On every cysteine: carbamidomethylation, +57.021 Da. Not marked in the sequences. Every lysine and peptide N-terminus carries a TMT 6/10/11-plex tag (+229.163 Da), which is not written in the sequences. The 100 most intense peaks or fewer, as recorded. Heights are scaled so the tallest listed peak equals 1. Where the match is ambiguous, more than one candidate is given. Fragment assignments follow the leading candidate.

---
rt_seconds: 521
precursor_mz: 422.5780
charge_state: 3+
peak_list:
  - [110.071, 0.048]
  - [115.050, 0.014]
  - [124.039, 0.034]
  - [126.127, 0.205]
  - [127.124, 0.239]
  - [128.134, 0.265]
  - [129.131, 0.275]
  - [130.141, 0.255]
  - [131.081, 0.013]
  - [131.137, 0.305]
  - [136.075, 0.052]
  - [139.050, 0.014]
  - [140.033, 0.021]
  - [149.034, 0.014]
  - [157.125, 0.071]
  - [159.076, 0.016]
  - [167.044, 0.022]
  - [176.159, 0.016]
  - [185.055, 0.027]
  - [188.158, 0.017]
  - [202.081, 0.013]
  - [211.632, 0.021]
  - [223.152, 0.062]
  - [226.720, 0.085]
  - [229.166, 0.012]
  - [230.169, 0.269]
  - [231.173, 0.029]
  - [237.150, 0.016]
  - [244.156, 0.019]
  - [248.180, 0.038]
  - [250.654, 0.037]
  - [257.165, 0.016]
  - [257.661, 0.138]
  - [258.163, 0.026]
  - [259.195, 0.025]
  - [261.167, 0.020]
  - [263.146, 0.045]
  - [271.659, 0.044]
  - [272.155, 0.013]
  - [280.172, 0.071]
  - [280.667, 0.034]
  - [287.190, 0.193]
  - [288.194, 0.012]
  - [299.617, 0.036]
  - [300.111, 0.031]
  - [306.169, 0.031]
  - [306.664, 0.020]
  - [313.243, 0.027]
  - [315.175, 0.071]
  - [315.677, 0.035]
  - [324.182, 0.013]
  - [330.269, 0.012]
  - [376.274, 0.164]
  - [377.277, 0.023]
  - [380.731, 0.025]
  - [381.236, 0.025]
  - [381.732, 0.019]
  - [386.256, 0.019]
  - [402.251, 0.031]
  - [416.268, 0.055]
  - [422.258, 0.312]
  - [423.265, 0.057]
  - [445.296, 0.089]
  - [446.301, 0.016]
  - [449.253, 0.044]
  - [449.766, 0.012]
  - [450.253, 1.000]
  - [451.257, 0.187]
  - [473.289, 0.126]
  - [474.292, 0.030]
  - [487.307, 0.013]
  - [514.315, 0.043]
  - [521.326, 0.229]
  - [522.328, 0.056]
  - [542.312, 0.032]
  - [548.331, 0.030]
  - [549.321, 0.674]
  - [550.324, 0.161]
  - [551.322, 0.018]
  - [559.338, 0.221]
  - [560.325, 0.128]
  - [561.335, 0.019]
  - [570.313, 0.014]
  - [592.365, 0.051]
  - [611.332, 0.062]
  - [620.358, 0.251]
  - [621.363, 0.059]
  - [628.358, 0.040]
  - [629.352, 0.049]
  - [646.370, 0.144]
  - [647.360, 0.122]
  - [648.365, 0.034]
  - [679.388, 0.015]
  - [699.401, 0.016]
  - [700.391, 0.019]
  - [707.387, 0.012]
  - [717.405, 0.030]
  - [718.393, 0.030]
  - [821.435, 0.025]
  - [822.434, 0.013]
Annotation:
m/z 376.27: y1
m/z 445.30: y2
m/z 223.15: y2++
m/z 559.34: y3
m/z 280.17: y3++
m/z 646.37: y4
m/z 717.41: y5
m/z 287.19: b1
m/z 450.25: b2
m/z 549.32: b3
m/z 620.36: b4
m/z 707.39: b5
m/z 821.44: b6
m/z 542.31: y3-NH3
m/z 271.66: y3-NH3++
m/z 628.36: y4-H2O
m/z 315.18: y4-NH3++
m/z 699.40: y5-H2O
m/z 259.20: a1
m/z 521.33: a3
m/z 592.37: a4
m/z 679.39: a5
m/z 131.08: internal AS-CO
m/z 159.08: internal AS
m/z 202.08: internal SN
m/z 136.08: Y immonium
m/z 230.17: whole tag
m/z 126.13: reporter
m/z 127.12: reporter
m/z 128.13: reporter
m/z 129.13: reporter
m/z 130.14: reporter
m/z 131.14: reporter
m/z 231.17: whole tag 13C
m/z 288.19: b1 13C
m/z 315.68: y4-NH3++ 13C
m/z 377.28: y1 13C
m/z 446.30: y2 13C
m/z 451.26: b2 13C
m/z 522.33: a3 13C
m/z 550.32: b3 13C
m/z 551.32: b3 13C2
m/z 621.36: b4 13C
m/z 822.43: b6 13C
ID: GYVASNS[-18.0106]K (90%)
Molecular formula: C51[13C]8H94N12[15N]2O16
Theoretical neutral mass: 1264.7181 Da
Error: -4.7 ppm
Matched intensity: 72%
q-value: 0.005

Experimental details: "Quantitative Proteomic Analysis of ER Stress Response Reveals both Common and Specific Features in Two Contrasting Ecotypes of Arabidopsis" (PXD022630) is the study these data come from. Origin (species): Arabidopsis thaliana. Sample details: material: whole seedlings. Proteolytic enzyme: trypsin. Instrument: Q Exactive, HCD.